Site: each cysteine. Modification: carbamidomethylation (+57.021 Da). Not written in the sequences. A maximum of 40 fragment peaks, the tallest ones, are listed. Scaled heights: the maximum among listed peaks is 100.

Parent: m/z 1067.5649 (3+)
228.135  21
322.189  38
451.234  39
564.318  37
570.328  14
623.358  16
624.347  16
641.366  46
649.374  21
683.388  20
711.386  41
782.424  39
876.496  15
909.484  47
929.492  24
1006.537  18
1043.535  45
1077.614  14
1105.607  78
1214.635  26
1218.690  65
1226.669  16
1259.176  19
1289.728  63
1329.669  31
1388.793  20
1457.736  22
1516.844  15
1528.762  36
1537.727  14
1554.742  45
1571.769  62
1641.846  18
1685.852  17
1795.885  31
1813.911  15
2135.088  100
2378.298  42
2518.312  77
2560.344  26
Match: LGGLTQAPGNPVLAVQINQDK[Carbamyl]NFAFLEFR, fairly high, 90%
Molecular formula: C145H226N40O42
Precursor mass error: -1.5 ppm
Intensity explained: 68%
Cleavages seen: 21 of 28
From protein: Splicing factor U2AF 65 kDa subunit (U2AF2, P26368)
Location: 175-203
Organism: Homo sapiens
Observed mass: 3199.673 Da
Residues whose order the peaks leave open: L1-G3, L4-Q6, P8-N10, F28-R29
Interpreted peaks:
228.135  21 = b3
322.189  38 = y2
451.234  39 = y3
564.318  37 = y4
570.328  14 = b6
623.358  16 = b7-H2O
624.347  16 = none
641.366  46 = b7
649.374  21 = none
683.388  20 = none
711.386  41 = y5
782.424  39 = y6
876.496  15 = none
909.484  47 = b10
929.492  24 = y7
1006.537  18 = b11
1043.535  45 = y8
1077.614  14 = a12
1105.607  78 = b12
1214.635  26 = y9
1218.690  65 = b13
1226.669  16 = none
1259.176  19 = none
1289.728  63 = b14
1329.669  31 = y10
1388.793  20 = b15
1457.736  22 = y11
1516.844  15 = b16
1528.762  36 = none
1537.727  14 = none
1554.742  45 = y12-NH3
1571.769  62 = y12
1641.846  18 = none
1685.852  17 = none
1795.885  31 = y14-NH3
1813.911  15 = none
2135.088  100 = none
2378.298  42 = none
2518.312  77 = none
2560.344  26 = y22

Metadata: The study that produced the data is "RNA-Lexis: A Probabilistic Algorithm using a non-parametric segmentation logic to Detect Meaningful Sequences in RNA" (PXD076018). Sample from Homo sapiens. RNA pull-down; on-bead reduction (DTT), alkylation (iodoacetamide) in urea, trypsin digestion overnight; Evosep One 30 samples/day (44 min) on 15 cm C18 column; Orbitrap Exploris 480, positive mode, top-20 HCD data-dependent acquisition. Proteolytic enzyme: trypsin. These spectra were measured on Orbitrap Exploris 480. The software merged each recognised isotope cluster into one peak at charge 1.